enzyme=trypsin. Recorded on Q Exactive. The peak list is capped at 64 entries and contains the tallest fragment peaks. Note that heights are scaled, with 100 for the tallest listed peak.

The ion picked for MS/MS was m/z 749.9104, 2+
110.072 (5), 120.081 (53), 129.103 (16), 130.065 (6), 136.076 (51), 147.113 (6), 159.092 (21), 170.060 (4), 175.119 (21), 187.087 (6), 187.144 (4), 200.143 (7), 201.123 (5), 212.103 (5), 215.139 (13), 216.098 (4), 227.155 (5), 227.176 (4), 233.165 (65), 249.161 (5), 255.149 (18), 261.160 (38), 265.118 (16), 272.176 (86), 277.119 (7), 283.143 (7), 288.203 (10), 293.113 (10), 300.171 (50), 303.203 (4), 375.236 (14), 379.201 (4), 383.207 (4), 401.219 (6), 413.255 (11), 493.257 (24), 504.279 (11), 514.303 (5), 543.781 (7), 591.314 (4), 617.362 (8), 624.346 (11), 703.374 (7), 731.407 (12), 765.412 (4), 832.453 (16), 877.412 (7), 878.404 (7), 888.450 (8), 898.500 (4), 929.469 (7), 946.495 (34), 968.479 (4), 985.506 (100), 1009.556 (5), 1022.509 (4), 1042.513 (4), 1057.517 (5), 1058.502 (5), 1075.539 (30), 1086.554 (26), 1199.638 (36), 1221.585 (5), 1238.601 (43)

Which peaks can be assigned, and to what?
y1 = 175.119; y2 = 288.203; y6 = 703.374; y8 = 888.450; y9 = 985.506; y9^2 = 493.257; y10 = 1086.554; y10^2 = 543.781; y11 = 1199.638; b2 = 300.171; b3 = 413.255; b4 = 514.303; y9-17 = 968.479; y11-18^2 = 591.314; a2 = 272.176; internal LT-28 = 187.144; internal LT = 215.139; internal QS = 216.098; internal IL = 227.176; internal PGQ = 283.143; imm(W) = 159.092

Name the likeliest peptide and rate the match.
{"WILTPGQSAQEIR": "highly likely"}
Apparently also in the isolation window: FLYENTNLESIR, charge 2, m/z 749.88; its peaks: b2 = 261.160; y3 = 375.236; y4 = 504.279; y5 = 617.362; y6 = 731.407; y7 = 832.453; y8 = 946.495; y9 = 1075.539; y10 = 1238.601